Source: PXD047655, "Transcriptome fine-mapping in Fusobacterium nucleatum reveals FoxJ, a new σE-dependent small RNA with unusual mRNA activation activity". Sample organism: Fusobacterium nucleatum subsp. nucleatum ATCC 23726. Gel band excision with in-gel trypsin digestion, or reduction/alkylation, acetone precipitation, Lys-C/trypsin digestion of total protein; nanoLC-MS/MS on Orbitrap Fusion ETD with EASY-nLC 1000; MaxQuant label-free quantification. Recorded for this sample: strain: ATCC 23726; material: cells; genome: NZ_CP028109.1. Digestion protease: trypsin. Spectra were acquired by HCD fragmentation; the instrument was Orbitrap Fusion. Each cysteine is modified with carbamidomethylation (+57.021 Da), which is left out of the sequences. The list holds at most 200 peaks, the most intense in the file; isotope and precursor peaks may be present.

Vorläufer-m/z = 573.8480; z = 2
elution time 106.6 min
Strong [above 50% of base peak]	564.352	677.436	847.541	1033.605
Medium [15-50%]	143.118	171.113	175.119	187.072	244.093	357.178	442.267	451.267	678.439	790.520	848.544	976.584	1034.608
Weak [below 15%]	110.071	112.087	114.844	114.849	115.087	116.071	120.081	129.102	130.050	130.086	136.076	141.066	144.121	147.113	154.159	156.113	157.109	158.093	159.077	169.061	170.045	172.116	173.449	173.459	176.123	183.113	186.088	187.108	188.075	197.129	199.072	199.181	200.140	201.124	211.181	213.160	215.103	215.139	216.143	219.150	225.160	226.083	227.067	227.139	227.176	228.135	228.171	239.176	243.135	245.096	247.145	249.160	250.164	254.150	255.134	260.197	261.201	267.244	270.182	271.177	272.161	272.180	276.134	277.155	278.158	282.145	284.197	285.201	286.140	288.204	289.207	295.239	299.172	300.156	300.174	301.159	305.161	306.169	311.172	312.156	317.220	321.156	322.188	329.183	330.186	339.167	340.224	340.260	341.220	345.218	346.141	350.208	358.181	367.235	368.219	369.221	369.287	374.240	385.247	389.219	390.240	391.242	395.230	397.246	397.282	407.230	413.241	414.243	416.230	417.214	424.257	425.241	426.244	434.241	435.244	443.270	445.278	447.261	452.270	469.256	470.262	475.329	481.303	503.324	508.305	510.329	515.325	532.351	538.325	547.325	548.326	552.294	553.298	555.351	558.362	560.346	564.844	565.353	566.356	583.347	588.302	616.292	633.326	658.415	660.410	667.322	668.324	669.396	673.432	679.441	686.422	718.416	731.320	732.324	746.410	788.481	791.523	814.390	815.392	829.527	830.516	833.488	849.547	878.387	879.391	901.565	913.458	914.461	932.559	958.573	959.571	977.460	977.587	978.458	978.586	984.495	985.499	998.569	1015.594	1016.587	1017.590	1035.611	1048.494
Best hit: LGEGIILYLR
P(correct): 99%
Modified residues: none; Molecular formula: C54H91N13O14; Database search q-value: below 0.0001; Order taken from the database: none
Ion assignments:
y1 175.119
y2 288.204
y3 451.267
y4 564.352
y5 677.436
y6 790.520
y7 847.541
y8 976.584
y9 1033.605
b2 171.113
b3 300.156
b4 357.178
b5 470.262
b6 583.347
y1-H2O 157.109
y1-NH3 158.093
y2-NH3 271.177
y3-NH3 434.241
y4-NH3 547.325
y5-NH3 660.410
y7-NH3 830.516
y8-H2O 958.573
y9-H2O 1015.594
y9-H2O(2+) 508.305
b3-H2O 282.145
b4-H2O 339.167
a2 143.118
a3 272.161
a4 329.183
a5 442.267
a6 555.351
prec-H2O(2+) 564.844
int GE-CO 159.077
int GE-H2O 169.061
int GE 187.072
int II-CO 199.181
int GEG-H2O 226.083
int II 227.176
int GEG 244.093
int LY-CO 249.160
int LY 277.155
int GII 284.197
int IIL 340.260
int ILY 390.240
int GIIL 397.282
int EGII 413.241
int IILY 503.324
R-NH3 immonium 112.087
Y immonium 136.076
a2 M+1 144.121
b2 M+1 172.116
y1 M+1 176.123
int GE M+1 188.075
int GEG M+1 245.096
int LY-CO M+1 250.164
y2-NH3 M+1 272.180
int LY M+1 278.158
int GII M+1 285.201
y2 M+1 289.207
b3 M+1 301.159
a4 M+1 330.186
b4 M+1 358.181
int ILY M+1 391.242
int EGII M+1 414.243
y3-NH3 M+1 435.244
a5 M+1 443.270
y3 M+1 452.270
y4-NH3 M+1 548.326
y4 M+1 565.353
y4 M+2 566.356
y5 M+1 678.439
y5 M+2 679.441
y6 M+1 791.523
y7 M+1 848.544
y7 M+2 849.547
y8-H2O M+1 959.571
y8 M+1 977.587
y8 M+2 978.586
y9 M+1 1034.608
y9 M+2 1035.611
Probably co-isolated: VAVFDM[Oxidation]FFR [z=2] - b3 270.182, y2 322.188, y3 469.256, y4 616.292, y5 731.320, y6 878.387, y7 977.460, y8 1048.494